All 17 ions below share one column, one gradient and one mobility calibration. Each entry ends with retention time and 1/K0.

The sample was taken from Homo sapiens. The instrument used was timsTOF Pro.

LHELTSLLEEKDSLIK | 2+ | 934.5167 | 63.9 min | 1.192
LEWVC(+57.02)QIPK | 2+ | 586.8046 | 51.4 min | 0.912
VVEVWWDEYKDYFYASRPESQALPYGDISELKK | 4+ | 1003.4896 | 86.9 min | 1.128
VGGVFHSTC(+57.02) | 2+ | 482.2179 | 27.5 min | 0.820
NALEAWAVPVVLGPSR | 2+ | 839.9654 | 86.2 min | 1.058
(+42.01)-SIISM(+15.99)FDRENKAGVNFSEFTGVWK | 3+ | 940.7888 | 100.5 min | 1.005
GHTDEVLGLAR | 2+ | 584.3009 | 35.8 min | 0.897
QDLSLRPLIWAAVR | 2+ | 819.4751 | 78.7 min | 1.109
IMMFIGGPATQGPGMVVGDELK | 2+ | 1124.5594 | 88.8 min | 1.250
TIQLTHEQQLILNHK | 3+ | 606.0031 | 44.1 min | 0.894
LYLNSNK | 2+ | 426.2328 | 21.3 min | 0.793
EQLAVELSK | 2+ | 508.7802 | 40.6 min | 0.851
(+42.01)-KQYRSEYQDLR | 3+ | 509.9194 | 37.9 min | 0.875
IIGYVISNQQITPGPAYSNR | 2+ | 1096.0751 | 64.1 min | 1.241
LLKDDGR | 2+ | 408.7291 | 1.1 min | 0.762
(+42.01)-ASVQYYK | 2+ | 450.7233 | 29.4 min | 0.805
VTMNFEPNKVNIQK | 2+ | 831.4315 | 46.0 min | 1.102